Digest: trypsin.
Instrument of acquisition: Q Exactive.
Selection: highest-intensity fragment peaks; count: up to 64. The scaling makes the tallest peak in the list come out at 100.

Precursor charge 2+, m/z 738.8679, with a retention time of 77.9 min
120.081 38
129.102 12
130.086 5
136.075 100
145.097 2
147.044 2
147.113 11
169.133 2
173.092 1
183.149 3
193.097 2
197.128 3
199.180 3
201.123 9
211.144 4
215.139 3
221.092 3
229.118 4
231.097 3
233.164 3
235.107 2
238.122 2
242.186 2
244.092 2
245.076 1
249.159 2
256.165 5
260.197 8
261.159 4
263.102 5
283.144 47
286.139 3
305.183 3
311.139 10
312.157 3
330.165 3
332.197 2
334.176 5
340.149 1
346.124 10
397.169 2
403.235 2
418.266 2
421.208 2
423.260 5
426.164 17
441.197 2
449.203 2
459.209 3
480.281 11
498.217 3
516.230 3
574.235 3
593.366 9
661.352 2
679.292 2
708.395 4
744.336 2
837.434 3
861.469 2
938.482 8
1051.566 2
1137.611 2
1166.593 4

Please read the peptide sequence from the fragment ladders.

The precursor ion (m/z 738.8679, charge 2+) has a neutral mass of 1475.721 Da.

Beginning at water plus a proton (19.018), read the y ions from the C-terminus:
y1 147.113: +128.095 = K
y2 260.197: +113.084 = L/I
y3 423.260: +163.063 = Y
y4 480.281: +57.021 = G
y5 593.366: +113.085 = L/I
y6 708.395: +115.029 = D
y7 837.434: +129.039 = E
y8 938.482: +101.048 = T
y9 1051.566: +113.084 = L/I
y10 1166.593: +115.027 = D
MH+ exceeds the last y ion by 310.14, corresponding to a gap that could be F + Y

b series from the N-terminal end, starting value H+ (1.007):
b2 311.139: +310.132 = a gap that could be F + Y
b3 426.164: +115.025 = D

Reading, N- to C-terminus: [310.132]DLTEDLGYLK (unresolved stretches are given as masses). Each L may be isoleucine.

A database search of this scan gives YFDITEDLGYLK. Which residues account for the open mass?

The gap of 310.132 is YF, calculated 310.132.
Peptide mass: 1475.718 Da (calculated).

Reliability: near certain, 99%
Peak annotations: imm F = 120.08, y1-H2O+ = 129.10, y1-NH3+ = 130.09, imm Y = 136.08, y1+ = 147.11, int. GY-CO = 193.10, int. IT-H2O = 197.13, int. DI-CO = 201.12, int. IT = 215.14, int. GY = 221.09, int. DI = 229.12, int. TE = 231.10, int. FD-CO = 235.11, y2-H2O+ = 242.19, int. ED = 245.08, y2+ = 260.20, int. FD = 263.10, a2+ = 283.14, int. DLG = 286.14, b2+ = 311.14, int. DIT-H2O = 312.16, int. DIT = 330.17, int. LGY = 334.18, int. TED = 346.12, y3+ = 423.26, b3+ = 426.16, int. DLGY = 449.20, int. DITE = 459.21, y4+ = 480.28, y5+ = 593.37, y6+ = 708.40, y7+ = 837.43, y8+ = 938.48, y9+ = 1051.57, y10+ = 1166.59